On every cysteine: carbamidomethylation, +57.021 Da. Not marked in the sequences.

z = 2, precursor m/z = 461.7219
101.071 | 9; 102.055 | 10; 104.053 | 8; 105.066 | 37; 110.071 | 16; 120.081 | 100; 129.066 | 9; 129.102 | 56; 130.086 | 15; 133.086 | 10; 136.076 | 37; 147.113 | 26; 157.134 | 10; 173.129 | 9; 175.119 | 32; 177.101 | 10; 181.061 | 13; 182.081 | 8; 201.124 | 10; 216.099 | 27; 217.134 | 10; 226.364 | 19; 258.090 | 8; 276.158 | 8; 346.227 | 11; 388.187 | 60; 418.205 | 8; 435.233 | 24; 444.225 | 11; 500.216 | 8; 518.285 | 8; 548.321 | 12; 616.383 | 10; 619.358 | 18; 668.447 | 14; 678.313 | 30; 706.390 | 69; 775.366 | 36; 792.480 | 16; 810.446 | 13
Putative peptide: FPCLEEK 0.99
PTMs: only the fixed ones
Formula: C41H63N9O13S
Precursor error: +2.9 ppm
Intensity explained: 44%
Backbone bonds with an ion: 5 of 6
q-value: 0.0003
Taxon: Homo sapiens
Order not shown by the fragments: L4-E5
Fragment matches:
m/z 147.113: y1
m/z 276.158: y2
m/z 518.285: y4
m/z 678.313: y5
m/z 775.366: y6
m/z 388.187: y6²⁺
m/z 129.102: y1-H2O
m/z 130.086: y1-NH3
m/z 217.134: a2
m/z 500.216: int. PCLE
m/z 102.055: imm. E
m/z 120.081: imm. F

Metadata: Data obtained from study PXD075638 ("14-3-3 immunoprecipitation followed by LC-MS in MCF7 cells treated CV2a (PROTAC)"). The sample material stems from Homo sapiens. Pan-14-3-3 antibody immunoprecipitation from 1 mg lysate on protein A/G magnetic beads, on-bead trypsin digestion, C18 desalting; nanoLC C18 50 cm, 68 min gradient, Orbitrap Exploris 480, DDA HCD positive mode. The enzyme used for digestion was trypsin. Tandem mass spectra were obtained on Orbitrap Exploris 480 by means of HCD fragmentation.